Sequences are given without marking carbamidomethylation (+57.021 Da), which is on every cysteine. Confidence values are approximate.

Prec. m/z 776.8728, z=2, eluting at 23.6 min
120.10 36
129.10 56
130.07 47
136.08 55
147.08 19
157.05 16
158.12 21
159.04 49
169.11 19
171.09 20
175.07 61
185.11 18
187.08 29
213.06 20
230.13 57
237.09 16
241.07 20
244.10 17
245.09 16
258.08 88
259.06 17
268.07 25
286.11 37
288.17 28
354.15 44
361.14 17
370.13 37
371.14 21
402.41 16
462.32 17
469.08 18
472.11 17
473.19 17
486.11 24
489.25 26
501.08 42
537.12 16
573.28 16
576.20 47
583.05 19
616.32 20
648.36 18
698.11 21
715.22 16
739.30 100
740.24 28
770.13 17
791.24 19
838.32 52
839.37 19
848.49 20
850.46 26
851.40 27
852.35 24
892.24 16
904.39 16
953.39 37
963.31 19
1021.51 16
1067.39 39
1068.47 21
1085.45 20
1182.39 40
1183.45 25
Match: WAIDNDVYSSNIR
Assignment confidence: 99%
Monoisotopic mass: 1551.7318 Da
Intensity explained: 49%
Bonds covered: 10 of 12
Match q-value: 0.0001
Neutral mass: 1551.731 Da
Annotation: [(175.07, "y1"), (288.17, "y2"), (489.25, "y4"), (576.20, "y5"), (739.30, "y6"), (370.13, "y6(2+)"), (838.32, "y7"), (953.39, "y8"), (1067.39, "y9"), (1182.39, "y10"), (648.36, "y11(2+)"), (258.08, "b2"), (371.14, "b3"), (486.11, "b4"), (715.22, "b6"), (157.05, "y1-18"), (158.12, "y1-17"), (698.11, "b6-17"), (230.13, "a2"), (136.08, "imm Y"), (740.24, "y6 isotope"), (839.37, "y7 isotope"), (1068.47, "y9 isotope"), (1183.45, "y10 isotope")]

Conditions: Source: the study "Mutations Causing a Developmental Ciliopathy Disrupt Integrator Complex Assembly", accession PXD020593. The study's record names Drosophila melanogaster and Homo sapiens. The study identifies INTS13 germline variants in families with an oral-facial-digital ciliopathy and tests how they affect Integrator complex assembly. These runs are affinity pull-downs from nuclear extracts of S2 cells expressing tagged wild-type INTS13, the two patient-derived INTS13 variants, or INTS15, compared with control pull-downs, to identify co-purifying Integrator subunits. Digestion enzyme: trypsin. Data were collected on Orbitrap Fusion. MS2 resolution: low (0.5 m/z tolerance).